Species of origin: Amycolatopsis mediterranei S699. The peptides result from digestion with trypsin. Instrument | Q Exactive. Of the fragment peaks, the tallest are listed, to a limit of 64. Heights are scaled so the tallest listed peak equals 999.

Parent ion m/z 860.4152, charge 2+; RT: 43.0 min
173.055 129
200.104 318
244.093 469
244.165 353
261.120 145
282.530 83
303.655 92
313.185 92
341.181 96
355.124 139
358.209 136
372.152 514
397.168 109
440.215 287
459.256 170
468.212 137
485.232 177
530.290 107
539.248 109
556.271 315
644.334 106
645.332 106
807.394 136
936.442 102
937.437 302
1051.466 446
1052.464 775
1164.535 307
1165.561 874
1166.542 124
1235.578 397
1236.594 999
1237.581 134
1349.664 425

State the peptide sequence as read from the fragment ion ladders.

The precursor sits at m/z 860.4152 with charge 2+, so the neutral mass is 1718.816 Da.

The y-ion series, read from the C-terminus, with a start of 19.018 (water plus a proton):
y2 244.165: +225.147 = possibly K + P (order not shown)
y3 358.209: +114.044 = N
y4 459.256: +101.047 = T
y5 530.290: +71.034 = A
y6 644.334: +114.044 = N
y7 807.394: +163.060 = Y
y8 936.442: +129.048 = E
y9 1051.466: +115.024 = D
y10 1164.535: +113.069 = L/I
y11 1235.578: +71.043 = A
Between the last y ion and the whole peptide (MH+): 484.25 = a stretch of undetermined residues

b ions: N-terminus first, starting mass one proton (1.007):
b2 173.055: +172.048 = possibly D + G (order not shown)
b3 244.093: +71.038 = A
b4 372.152: +128.059 = Q
b5 485.232: +113.080 = L/I
b6 556.271: +71.039 = A

Partial sequence: (172.048 Da)AQLALDEYNATN(225.147 Da). L stands for leucine or isoleucine, which have the same mass.

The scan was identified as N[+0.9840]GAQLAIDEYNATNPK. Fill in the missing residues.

Gap 172.048 -> N[+0.9840]G (172.048)
Gap 225.147 -> PK (225.148)
Total: 1718.811 Da calculated, 1718.816 Da from the precursor.

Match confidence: very likely, 90%
Annotation:
173.055  b2
200.104  int AQ
244.093  b3
244.165  y2
313.185  int AQL
341.181  y3-17
355.124  b4-17
358.209  y3
372.152  b4
459.256  y4
468.212  b5-17
485.232  b5
530.290  y5
539.248  b6-17
556.271  b6
644.334  y6
807.394  y7
936.442  y8
1051.466  y9
1164.535  y10
1235.578  y11